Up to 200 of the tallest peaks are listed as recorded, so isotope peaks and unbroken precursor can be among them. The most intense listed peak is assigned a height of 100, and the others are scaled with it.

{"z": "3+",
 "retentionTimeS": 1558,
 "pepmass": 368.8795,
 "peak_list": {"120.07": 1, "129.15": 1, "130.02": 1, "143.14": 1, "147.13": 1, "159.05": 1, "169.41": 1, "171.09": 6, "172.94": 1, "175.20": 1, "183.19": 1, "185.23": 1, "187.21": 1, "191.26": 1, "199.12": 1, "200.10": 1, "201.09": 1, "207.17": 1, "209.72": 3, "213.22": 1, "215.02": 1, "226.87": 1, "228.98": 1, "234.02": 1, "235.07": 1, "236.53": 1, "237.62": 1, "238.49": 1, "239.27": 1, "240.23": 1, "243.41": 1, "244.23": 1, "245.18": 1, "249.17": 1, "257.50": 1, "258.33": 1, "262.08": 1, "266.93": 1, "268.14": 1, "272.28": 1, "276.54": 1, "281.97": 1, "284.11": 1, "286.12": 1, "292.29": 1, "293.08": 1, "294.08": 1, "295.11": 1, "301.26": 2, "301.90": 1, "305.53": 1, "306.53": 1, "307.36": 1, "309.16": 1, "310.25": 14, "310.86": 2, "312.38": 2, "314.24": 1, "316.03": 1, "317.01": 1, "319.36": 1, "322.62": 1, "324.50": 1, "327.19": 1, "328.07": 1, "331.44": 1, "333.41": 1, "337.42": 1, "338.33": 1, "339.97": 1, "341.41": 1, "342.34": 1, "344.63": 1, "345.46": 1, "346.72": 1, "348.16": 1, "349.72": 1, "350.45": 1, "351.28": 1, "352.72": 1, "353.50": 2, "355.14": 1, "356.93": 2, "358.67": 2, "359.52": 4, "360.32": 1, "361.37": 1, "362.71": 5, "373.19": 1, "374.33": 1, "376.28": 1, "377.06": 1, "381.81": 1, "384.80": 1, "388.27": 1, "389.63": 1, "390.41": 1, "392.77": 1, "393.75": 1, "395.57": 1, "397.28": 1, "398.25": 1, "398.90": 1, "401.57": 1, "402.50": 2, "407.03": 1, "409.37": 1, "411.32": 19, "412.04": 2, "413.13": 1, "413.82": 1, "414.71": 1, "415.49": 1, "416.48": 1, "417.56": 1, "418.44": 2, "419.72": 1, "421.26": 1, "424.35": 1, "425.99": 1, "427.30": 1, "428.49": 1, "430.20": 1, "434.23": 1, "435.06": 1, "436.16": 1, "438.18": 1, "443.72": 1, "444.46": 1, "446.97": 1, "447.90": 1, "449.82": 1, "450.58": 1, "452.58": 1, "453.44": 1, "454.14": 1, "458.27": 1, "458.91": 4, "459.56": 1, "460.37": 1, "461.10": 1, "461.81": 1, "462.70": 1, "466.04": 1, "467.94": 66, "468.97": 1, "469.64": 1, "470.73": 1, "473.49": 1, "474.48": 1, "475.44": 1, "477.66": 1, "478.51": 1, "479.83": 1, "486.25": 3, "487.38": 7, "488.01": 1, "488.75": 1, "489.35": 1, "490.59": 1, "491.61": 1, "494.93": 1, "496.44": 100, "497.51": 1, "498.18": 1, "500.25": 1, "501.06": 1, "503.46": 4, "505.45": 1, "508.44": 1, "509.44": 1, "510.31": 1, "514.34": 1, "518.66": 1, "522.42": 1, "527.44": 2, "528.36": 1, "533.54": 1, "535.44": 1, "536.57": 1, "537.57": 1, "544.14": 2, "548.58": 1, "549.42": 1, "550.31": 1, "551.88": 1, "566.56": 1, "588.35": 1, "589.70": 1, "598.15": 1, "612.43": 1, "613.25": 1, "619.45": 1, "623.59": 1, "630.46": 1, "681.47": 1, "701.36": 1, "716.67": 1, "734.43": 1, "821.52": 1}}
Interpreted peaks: y(6)^2 (310.25), y(8)^2 (411.32), y(9)^2 (467.94), y(10)^2 (496.44), b(2) (171.09), b(5) (486.25), y(9)-H2O^2 (458.91), y(10)-H2O^2 (487.38)
Potential peptides:
#1 LGLSDGSIKKS - 0.99
PTMs: none
Error: -1.8 ppm
Intensity explained: 68%
Backbone bonds with an ion: 4 of 10
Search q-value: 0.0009

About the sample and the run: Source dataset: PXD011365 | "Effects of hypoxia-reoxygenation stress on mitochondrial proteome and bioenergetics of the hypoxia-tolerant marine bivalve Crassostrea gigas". Sample source (organism): Magallana gigas. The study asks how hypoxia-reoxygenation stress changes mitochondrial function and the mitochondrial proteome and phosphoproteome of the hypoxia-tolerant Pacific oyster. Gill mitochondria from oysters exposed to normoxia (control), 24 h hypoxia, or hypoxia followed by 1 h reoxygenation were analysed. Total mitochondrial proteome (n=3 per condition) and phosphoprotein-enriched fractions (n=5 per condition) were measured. The proteins were cleaved with trypsin. Precursor fragmentation: CID. Fragment tolerance: 0.5 m/z.